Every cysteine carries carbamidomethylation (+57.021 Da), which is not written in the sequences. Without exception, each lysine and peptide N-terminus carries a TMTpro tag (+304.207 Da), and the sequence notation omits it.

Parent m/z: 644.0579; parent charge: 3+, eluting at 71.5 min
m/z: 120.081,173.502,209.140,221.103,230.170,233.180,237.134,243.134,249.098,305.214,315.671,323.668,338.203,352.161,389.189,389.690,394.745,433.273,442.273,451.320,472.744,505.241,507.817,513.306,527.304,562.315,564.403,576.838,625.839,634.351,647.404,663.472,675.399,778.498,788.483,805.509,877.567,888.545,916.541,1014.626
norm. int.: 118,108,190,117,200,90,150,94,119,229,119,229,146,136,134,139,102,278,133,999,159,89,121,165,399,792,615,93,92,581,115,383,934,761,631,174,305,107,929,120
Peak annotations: 451.320 y1+, 564.403 y2+, 663.472 y3+, 778.498 y4+, 877.567 y5+, 1014.626 y6+, 507.817 y6++, 433.273 b1+, 562.315 b2+, 675.399 b3+, 788.483 b4+, 916.541 b5+, 527.304 b6++, 576.838 b7++, 634.351 b8++, 625.839 b8-NH3++, 647.404 a3+, 888.545 a5+, 209.140 HV-CO internal, 237.134 HV internal, 243.134 EI internal, 352.161 HVD internal, 305.214 tag ion
Likeliest peptide: QEILQHVDVIK
Probability: 0.99
Other contenders: none
Elemental formula: C75[13C]14H150N18[15N]4O24
Theoretical neutral mass: 1929.1544 Da
Mass error: -1.3 ppm
Matched intensity: 79%
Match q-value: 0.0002
Protein match: ST8 alpha-N-acetyl-neuraminide alpha-2,8-sialyltransferase 3 (St8sia3, G3V8D0)
Precursor neutral mass: 1929.152 Da

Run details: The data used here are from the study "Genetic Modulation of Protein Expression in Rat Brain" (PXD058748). The biological material was derived from Rattus norvegicus. Sample conditions: material: whole brain. Enzyme: trypsin. The instrument in this experiment was Orbitrap Fusion; ions were fragmented by HCD.